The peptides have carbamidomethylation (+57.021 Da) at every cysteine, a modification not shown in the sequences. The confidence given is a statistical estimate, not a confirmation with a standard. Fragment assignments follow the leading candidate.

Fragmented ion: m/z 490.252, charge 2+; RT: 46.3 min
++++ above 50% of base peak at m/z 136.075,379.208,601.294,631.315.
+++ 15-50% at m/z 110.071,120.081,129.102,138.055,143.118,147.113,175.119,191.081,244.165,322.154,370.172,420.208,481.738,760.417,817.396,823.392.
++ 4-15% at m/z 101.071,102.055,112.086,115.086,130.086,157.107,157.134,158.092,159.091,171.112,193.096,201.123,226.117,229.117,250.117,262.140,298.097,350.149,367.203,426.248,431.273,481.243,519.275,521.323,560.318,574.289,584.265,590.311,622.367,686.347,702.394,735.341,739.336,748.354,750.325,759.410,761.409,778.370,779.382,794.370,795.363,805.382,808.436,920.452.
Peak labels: 175.12 -> y1, 379.21 -> y3, 823.39 -> y7, 601.29 -> b5, 748.35 -> b6, 805.38 -> b7, 157.11 -> y1-H2O, 158.09 -> y1-NH3, 584.27 -> b5-NH3, 481.24 -> p-H2O(2+), 481.74 -> p-NH3(2+), 102.06 -> Imm-E, 112.09 -> Imm-R-NH3, 120.08 -> Imm-F
Likeliest peptide: RSELDFGR
P(correct): 98%
Formula: C41H66N14O14; Explained intensity: 30%; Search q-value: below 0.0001; Neutral mass: 978.489 Da; Order not shown by the fragments: S2-D5
Looks chimeric with: NYCHVGM[+15.9949]AVGTDK, charge 3, m/z 489.88; its peaks: 147.11 -> y1, 262.14 -> y2, 420.21 -> y4, 519.28 -> y5, 590.31 -> y6, 794.37 -> y8

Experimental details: The protein sample was treated with trypsin for digestion. These are HCD spectra acquired on Orbitrap Exploris 480.